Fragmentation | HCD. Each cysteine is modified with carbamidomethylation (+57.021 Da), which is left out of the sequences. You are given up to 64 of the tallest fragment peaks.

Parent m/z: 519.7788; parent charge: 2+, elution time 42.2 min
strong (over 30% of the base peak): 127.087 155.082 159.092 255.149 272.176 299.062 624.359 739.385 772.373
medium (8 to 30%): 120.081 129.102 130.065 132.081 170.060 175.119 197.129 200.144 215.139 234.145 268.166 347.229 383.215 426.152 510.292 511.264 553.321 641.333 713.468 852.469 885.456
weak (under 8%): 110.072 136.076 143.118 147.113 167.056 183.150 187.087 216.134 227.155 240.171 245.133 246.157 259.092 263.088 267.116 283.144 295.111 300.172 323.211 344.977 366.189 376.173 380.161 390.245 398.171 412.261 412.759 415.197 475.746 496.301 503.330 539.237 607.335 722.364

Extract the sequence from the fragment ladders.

In neutral form, the 2+ precursor at m/z 519.7788 has a mass of 1037.543 Da.

For the y series, read from the C-terminus and start from water plus a proton (19.018):
y1 175.119: +156.101 = R
y2 246.157: +71.038 = A
y3 383.215: +137.058 = H
y4 496.301: +113.086 = L/I
y5 553.321: +57.020 = G
y6 624.359: +71.038 = A
y7 739.385: +115.026 = D
y8 852.469: +113.084 = L/I
Mass difference, last y ion to MH+: 186.08 = W

The b-ion series, read from the N-terminus, with a start of 1.007 (one proton):
b2 300.172: +299.165 = a gap that may be L/I + W (this step gives no order)
b3 415.197: +115.025 = D

WLDAGIHAR is the matched peptide, and its calculated mass is 1037.541 Da. Note that the steps do not separate L from I.

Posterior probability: 0.99
Assigned peaks:
y1: 175.119
y2: 246.157
y3: 383.215
y4: 496.301
y5: 553.321
y6: 624.359
y7: 739.385
y8: 852.469
b2: 300.172
b3: 415.197
y3-NH3: 366.189
y6-NH3: 607.335
y7-NH3: 722.364
a2: 272.176
precursor-NH3 2+: 511.264
immonium H: 110.072
immonium W: 159.092